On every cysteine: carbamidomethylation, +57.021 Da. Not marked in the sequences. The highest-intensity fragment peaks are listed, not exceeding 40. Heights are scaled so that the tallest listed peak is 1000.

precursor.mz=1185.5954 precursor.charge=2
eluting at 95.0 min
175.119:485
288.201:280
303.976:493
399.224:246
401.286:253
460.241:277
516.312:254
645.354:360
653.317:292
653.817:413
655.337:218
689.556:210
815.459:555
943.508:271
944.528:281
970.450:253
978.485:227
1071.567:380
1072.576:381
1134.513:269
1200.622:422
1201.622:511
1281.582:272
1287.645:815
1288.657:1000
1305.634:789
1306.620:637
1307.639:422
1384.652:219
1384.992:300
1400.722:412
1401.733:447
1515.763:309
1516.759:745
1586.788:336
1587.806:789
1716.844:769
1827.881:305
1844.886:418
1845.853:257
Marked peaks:
y1 +R	175.119
y2 +L	288.201
y3 +L	401.286
y4 +D	516.312
y5 +E	645.354
y7 +GL	815.459
y8 +Q	943.508
y9 +Q	1071.567
y10 +E	1200.622
y11 +S	1287.645
y12 +L	1400.722
y13 +D	1515.763
y14 +A	1586.788
b4	399.224
b6 +QQ	655.337
b9 +EAD	970.450
b12-H2O	1281.582
y9 13C	1072.576
y10 13C	1201.622
y11 13C	1288.657
y12 13C	1401.733
Peptide candidates:
1) LDVAQQEADLSEQQGLEDLLR [confident]
Molecular formula: C99H164N28O39
Calculated mass: 2369.1710 Da
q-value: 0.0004
Neutral mass: 2369.176 Da
Peptide ends: one end was not made by the enzyme

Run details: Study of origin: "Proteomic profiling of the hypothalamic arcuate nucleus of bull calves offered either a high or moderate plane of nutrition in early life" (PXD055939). The sample comes from Bos taurus. Tissue homogenised with beads, protein extracted and digested with the PreOmics iST kit; peptides in 3% acetonitrile/0.1% formic acid analysed by label-free nanoLC-MS/MS on an M-Class UPLC coupled to a Q Exactive HF-X; MaxQuant/Andromeda search. The sample: material: hypothalamic arcuate nucleus. The proteins had been digested by trypsin. Fragmentation technique: HCD.